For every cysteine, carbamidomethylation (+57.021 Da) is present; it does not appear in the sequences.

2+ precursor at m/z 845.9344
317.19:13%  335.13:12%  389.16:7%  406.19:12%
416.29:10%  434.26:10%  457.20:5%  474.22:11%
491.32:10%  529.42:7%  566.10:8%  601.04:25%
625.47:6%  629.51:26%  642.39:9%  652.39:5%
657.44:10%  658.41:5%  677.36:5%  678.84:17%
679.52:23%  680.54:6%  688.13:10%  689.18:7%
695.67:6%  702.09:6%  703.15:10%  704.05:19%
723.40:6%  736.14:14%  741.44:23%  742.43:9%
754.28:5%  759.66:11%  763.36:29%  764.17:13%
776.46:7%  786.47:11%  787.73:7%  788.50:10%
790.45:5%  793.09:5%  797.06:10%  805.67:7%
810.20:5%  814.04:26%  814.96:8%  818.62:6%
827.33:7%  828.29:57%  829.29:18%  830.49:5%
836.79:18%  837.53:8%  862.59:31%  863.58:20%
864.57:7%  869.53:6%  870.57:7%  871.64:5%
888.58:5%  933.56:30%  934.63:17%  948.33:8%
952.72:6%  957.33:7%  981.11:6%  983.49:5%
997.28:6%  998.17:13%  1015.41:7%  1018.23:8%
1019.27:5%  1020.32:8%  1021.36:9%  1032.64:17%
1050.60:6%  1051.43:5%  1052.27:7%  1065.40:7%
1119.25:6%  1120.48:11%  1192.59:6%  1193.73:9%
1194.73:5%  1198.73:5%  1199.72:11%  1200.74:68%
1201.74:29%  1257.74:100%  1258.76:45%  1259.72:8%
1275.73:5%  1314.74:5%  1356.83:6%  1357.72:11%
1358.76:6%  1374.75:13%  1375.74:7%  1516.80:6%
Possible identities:
  YGNVGPAVM[Oxidation]EQLVAAR | almost certain
Mods: oxidation on M9 | Molecular formula: C73H119N21O23S | Calculated monoisotopic mass: 1689.8508 Da | Precursor mass error: +2.0 ppm | Share of listed intensity explained: 47% | Bonds covered: 12 of 15 | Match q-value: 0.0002 | Protein match: Uncharacterized protein (CHLRE_12g510550v5, A0A2K3D2L5) | Residues: 860-875 | Order not shown by the fragments: Y1-G2, P6-A7
Fragment matches: {"1257.74": "y12", "1200.74": "y11", "1258.76": "y12 M+1", "933.56": "y8", "1201.74": "y11 M+1", "629.51": "y12²⁺", "601.04": "y11²⁺", "741.44": "b8-NH3", "678.84": "y13²⁺", "1032.64": "y9", "934.63": "y8 M+1", "736.14": "y14²⁺", "1374.75": "b13", "317.19": "b3-H2O or y3", "406.19": "a4", "335.13": "b3", "786.47": "y7", "1357.72": "b13-NH3", "474.22": "b5-NH3", "657.44": "y6", "434.26": "b4", "491.32": "b5", "416.29": "y4 or b4-H2O", "642.39": "b7-NH3", "742.43": "b8-NH3 M+1", "529.42": "y5", "1375.74": "b13 M+1", "1516.80": "b15", "1356.83": "y13", "1358.76": "b13-NH3 M+1", "658.41": "y6 M+1", "1275.73": "b12"}

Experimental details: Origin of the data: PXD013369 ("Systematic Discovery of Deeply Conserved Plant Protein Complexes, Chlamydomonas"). Derived from Chlamydomonas reinhardtii. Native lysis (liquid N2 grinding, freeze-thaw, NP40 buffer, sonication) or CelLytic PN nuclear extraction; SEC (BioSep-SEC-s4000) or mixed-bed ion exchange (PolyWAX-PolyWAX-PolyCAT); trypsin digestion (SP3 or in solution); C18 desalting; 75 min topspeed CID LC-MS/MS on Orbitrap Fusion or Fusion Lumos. Recorded for this sample: run type: fraction series; strain: UTEX 2337 (cell wall-less); material: whole cells; extract: nuclear extract (CelLytic PN kit); method: size exclusion fractionation (BioSep-SEC-s4000), Orbitrap Fusion; fraction: 27. The proteins underwent trypsin digestion. Fragments were measured at unit resolution, so match them within 0.5 m/z.